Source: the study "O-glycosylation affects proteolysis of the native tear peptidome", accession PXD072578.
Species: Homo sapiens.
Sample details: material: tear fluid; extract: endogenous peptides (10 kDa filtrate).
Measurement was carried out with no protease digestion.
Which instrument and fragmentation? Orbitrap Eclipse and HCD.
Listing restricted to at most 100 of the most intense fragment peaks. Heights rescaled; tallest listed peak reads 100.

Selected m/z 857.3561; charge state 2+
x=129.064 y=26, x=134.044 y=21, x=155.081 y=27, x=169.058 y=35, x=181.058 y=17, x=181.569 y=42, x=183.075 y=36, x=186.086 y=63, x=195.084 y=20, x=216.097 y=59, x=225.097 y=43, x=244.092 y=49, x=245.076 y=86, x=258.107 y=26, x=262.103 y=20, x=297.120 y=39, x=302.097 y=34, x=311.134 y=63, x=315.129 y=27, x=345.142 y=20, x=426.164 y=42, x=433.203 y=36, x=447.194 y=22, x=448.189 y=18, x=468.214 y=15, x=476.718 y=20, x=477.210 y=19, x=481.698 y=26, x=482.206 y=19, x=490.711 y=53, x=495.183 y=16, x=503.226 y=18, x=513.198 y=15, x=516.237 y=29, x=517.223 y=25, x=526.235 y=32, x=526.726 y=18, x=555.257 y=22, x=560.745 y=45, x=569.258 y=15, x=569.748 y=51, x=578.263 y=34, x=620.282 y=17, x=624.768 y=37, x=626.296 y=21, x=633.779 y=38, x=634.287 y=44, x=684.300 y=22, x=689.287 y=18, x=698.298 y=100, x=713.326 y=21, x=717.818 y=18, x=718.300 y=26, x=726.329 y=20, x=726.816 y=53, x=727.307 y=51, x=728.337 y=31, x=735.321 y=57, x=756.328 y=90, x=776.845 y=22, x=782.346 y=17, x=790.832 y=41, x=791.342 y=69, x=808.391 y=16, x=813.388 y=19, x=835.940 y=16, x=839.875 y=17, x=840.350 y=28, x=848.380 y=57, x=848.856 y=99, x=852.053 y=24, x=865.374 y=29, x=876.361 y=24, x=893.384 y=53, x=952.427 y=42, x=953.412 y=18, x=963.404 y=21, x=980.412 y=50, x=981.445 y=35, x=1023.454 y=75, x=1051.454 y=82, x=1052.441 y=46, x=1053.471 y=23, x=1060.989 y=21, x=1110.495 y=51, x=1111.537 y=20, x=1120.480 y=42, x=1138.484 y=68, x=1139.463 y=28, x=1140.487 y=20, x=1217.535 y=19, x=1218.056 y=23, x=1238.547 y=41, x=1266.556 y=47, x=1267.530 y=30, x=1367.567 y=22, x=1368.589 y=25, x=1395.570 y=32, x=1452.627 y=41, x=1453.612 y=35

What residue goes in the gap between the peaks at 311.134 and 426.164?
The gap is 115.030, which matches aspartate (D), residue mass 115.027.

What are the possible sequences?
1. [Gln->pyro-Glu]-QAQDSSRHSASQEGQD (very high)

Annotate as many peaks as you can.
134.044  y1
262.103  y2
183.075  b2
311.134  b3
426.164  b4
513.198  b5
756.328  b7
893.384  b8
447.194  b8^2
980.412  b9
490.711  b9^2
1051.454  b10
526.235  b10^2
1138.484  b11
569.748  b11^2
1266.556  b12
633.779  b12^2
1395.570  b13
698.298  b13^2
1452.627  b14
726.816  b14^2
790.832  b15^2
244.092  y2-H2O
245.076  y2-NH3
302.097  y3-NH3
495.183  b5-H2O
876.361  b8-NH3
963.404  b9-NH3
481.698  b9-H2O^2
482.206  b9-NH3^2
517.223  b10-H2O^2
1120.480  b11-H2O
560.745  b11-H2O^2
624.768  b12-H2O^2
689.287  b13-H2O^2
718.300  b14-NH3^2
155.081  a2
952.427  a9
1023.454  a10
1110.495  a11
1238.547  a12
848.856  prec-NH3^2
186.086  internal GQ
216.097  internal SQ
225.097  internal HS
258.107  internal QE
315.129  internal AQD
345.142  internal SQE
634.287  b12^2+i

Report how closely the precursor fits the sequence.
The calculated m/z comes out at 857.3566, for an error of -0.6 ppm.

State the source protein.
Filaggrin (FLG, P20930), residues 2121 to 2136.